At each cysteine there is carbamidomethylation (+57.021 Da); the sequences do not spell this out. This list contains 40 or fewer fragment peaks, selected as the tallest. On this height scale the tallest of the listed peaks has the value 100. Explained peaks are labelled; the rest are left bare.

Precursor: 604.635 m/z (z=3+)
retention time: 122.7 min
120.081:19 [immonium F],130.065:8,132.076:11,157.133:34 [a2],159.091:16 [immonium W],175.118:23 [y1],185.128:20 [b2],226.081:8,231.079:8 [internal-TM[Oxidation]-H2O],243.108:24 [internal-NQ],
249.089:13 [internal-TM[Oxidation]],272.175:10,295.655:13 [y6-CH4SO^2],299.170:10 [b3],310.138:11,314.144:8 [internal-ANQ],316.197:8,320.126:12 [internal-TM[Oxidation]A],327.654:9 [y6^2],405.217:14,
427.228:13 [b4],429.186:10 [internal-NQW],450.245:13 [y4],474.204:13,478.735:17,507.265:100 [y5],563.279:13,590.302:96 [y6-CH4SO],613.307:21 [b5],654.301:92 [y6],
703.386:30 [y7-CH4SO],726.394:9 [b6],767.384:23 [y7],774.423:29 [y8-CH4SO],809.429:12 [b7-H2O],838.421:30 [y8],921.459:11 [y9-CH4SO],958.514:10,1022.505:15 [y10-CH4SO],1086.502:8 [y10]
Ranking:
* LANQWLTM[Oxidation]ALM[Oxidation]GGFAR: 99%
Molecular formula: C80H126N22O22S2 | Calculated monoisotopic mass: 1810.8858 Da | Matched intensity: 85% | Backbone bonds with an ion: 11 of 15 | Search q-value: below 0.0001 | Residues the ladder does not order: L1-A2, T7-M8, G13-A15

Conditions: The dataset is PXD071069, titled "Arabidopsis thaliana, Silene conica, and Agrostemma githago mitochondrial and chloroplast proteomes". The digesting enzyme was trypsin. The fragmentation method was HCD, and the measurements were made on Q Exactive HF.